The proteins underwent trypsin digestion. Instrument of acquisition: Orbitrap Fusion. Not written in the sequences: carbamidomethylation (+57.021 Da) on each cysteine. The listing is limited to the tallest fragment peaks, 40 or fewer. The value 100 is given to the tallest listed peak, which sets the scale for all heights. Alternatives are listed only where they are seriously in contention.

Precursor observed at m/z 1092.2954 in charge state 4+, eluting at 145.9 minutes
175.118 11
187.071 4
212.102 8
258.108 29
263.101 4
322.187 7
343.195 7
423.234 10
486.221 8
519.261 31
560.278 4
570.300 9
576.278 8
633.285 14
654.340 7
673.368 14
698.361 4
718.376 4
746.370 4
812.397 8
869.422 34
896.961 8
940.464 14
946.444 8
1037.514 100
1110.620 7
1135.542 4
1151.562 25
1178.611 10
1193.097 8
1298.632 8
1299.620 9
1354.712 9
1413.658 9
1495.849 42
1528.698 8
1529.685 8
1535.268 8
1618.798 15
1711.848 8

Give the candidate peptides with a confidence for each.
1. AGEIDFIEAPPHDLLPLLKDDPNITLDDFNPAGNQFTFR - confident, 99%

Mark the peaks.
{"y(1)": 175.118, "int GE": 187.071, "int PN": 212.102, "b(3)": 258.108, "int DF": 263.101, "y(2)": 322.187, "y(3)": 423.234, "b(5)": 486.221, "y(9)^2": 519.261, "int PPHDL": 560.278, "y(4)": 570.300, "y(10)^2": 576.278, "b(6)": 633.285, "int PNITLD": 654.340, "int PPHDLL": 673.368, "y(5)": 698.361, "a(7)": 718.376, "b(7)": 746.370, "y(6)": 812.397, "y(7)": 869.422, "y(8)": 940.464, "b(9)": 946.444, "y(9)": 1037.514, "y(10)": 1151.562, "y(11)": 1298.632, "b(25)-NH3^2": 1354.712, "y(12)": 1413.658, "y(13)": 1528.698, "b(15)": 1618.798}

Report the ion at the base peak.
Assignment for m/z 1037.514: y(9), i.e. the last 9 residues (PAGNQFTFR), charge 1+.

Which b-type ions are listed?
b3, b5, b6, b7, b9 and b15.

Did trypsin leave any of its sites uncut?
It contains 1, located after K19.